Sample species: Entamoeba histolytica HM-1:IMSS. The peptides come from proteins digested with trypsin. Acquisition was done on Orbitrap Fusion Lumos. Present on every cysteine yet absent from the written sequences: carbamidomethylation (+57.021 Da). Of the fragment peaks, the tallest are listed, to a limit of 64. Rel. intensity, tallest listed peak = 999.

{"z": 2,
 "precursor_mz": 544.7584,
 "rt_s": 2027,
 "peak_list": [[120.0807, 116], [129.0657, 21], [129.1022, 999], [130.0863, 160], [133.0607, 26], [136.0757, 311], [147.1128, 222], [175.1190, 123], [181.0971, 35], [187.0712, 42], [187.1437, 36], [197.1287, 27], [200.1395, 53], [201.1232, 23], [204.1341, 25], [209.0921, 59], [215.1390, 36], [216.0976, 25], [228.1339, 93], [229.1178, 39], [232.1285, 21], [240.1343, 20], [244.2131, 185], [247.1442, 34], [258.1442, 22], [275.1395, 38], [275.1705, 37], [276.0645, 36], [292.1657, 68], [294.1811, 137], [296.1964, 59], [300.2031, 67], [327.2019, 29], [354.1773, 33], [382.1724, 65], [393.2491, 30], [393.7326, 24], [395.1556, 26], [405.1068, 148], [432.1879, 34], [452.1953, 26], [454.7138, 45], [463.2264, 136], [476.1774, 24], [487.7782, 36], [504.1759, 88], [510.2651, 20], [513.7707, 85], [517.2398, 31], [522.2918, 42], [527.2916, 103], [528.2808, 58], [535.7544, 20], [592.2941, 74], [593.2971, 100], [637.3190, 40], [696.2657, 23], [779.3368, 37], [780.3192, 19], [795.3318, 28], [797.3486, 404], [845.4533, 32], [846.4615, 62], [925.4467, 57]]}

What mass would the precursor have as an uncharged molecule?
Multiplying (m/z − 1.00728) by 2 gives a neutral mass of 1087.502 Da.

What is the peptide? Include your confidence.
#1 YKCDEVFK (firm, 99%)

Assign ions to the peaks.
imm F 120.0807
y1-H2O 129.1022
y1-NH3 130.0863
imm Y 136.0757
y1 147.1128
b2-NH3 275.1395
b2 292.1657
y2 294.1811
y3 393.2491
internal CDE 405.1068
b3 452.1953
y7-NH3++ 454.7138
y7++ 463.2264
internal CDEV 504.1759
y4 522.2918
parent-H2O++ 535.7544
y5 637.3190
b5 696.2657
y6-H2O 779.3368
y6-NH3 780.3192
b6 795.3318
y6 797.3486
y7 925.4467

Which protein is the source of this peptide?
Serine-threonine-isoleucine rich protein (EHI_098510, C4LXD1), residues 713 to 720.

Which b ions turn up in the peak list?
b2, b3, b5 and b6.